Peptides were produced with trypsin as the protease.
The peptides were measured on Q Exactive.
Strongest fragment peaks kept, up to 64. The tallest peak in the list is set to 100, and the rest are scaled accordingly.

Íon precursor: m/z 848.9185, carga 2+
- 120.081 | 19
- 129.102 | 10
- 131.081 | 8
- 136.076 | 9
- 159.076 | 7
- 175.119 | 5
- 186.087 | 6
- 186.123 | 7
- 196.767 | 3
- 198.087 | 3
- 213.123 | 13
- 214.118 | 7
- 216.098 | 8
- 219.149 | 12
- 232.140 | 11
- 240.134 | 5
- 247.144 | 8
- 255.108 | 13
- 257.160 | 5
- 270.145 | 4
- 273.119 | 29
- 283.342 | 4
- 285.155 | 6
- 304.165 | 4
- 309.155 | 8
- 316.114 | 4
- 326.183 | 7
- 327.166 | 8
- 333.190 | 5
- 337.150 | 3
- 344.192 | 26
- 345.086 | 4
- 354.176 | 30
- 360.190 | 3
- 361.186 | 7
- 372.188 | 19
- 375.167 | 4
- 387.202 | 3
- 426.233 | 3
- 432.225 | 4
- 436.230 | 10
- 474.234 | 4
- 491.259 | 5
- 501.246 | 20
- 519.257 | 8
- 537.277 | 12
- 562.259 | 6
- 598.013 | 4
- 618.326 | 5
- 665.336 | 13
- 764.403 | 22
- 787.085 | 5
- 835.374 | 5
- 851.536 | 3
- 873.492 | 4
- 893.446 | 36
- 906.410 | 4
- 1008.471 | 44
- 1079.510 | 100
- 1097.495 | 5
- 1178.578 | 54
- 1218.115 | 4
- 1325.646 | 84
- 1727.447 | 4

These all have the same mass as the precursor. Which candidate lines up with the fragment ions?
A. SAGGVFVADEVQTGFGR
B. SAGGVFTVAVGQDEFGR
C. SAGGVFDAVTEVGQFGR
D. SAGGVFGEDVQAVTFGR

Candidate A. Matched fragment ions of the b and y series: 17 for A, 9 for B, 10 for C and 9 for D.

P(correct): 99%
Peak identities: [(120.08, "imm(F)"), (131.08, "a2+"), (159.08, "b2+"), (175.12, "y1+"), (186.09, "internal AGG"), (198.09, "b3-H2O+"), (214.12, "internal GGV"), (216.10, "b3+"), (219.15, "internal VF-CO"), (232.14, "y2+"), (247.14, "internal VF"), (255.11, "b4-H2O+"), (273.12, "b4+"), (285.16, "internal AGGV"), (304.17, "internal GVF"), (316.11, "internal ADE"), (344.19, "a5+"), (354.18, "b5-H2O+"), (361.19, "internal GGVF"), (372.19, "b5+"), (436.23, "y4+"), (491.26, "a6+"), (501.25, "b6-H2O+"), (519.26, "b6+"), (537.28, "y5+"), (618.33, "b7+"), (665.34, "y6+"), (764.40, "y7+"), (893.45, "y8+"), (1008.47, "y9+"), (1079.51, "y10+"), (1178.58, "y11+"), (1325.65, "y12+")]